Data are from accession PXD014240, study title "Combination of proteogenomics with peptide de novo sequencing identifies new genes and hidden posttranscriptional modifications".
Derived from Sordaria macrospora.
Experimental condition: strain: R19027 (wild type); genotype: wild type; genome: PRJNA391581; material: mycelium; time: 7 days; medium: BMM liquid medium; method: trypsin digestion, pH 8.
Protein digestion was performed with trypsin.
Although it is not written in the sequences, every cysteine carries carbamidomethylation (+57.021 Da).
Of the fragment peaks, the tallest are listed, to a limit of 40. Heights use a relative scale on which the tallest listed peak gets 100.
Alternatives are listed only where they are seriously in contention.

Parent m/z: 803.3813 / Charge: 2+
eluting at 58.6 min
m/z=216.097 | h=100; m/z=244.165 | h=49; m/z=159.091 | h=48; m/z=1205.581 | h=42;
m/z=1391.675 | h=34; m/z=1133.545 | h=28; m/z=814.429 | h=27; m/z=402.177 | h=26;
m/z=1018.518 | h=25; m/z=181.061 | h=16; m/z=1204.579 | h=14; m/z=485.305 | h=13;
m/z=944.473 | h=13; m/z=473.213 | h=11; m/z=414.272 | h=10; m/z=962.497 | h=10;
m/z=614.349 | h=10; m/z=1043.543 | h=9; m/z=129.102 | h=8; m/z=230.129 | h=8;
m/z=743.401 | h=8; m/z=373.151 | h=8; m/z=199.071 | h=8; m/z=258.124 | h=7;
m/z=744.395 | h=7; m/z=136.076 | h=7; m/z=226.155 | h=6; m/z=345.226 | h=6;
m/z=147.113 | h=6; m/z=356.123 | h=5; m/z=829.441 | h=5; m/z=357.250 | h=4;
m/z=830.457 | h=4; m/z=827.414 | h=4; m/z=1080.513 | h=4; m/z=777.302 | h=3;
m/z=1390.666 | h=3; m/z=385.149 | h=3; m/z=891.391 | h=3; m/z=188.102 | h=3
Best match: SQWADGFAEEAGLPK 99%
Modified residues: none | Monoisotopic mass: 1604.7471 Da | Backbone bonds with an ion: 11 of 14 | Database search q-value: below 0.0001 | Observed mass: 1604.748 Da | Residues whose order the peaks leave open: S1-Q2, G6-F7, A8-E9
Interpreted peaks:
- 129.102: y1-H2O
- 147.113: y1
- 159.091: imm. W
- 188.102: a2
- 199.071: b2-NH3
- 216.097: b2
- 226.155: y2-H2O
- 230.129: internal-WA-CO
- 244.165: y2
- 258.124: internal-WA
- 357.250: y3
- 373.151: internal-WAD
- 385.149: b3-NH3
- 402.177: b3
- 414.272: y4
- 473.213: b4
- 485.305: y5
- 614.349: y6
- 814.429: y8
- 944.473: y9-NH3
- 1018.518: y10
- 1133.545: y11
- 1204.579: y12
- 1390.666: y13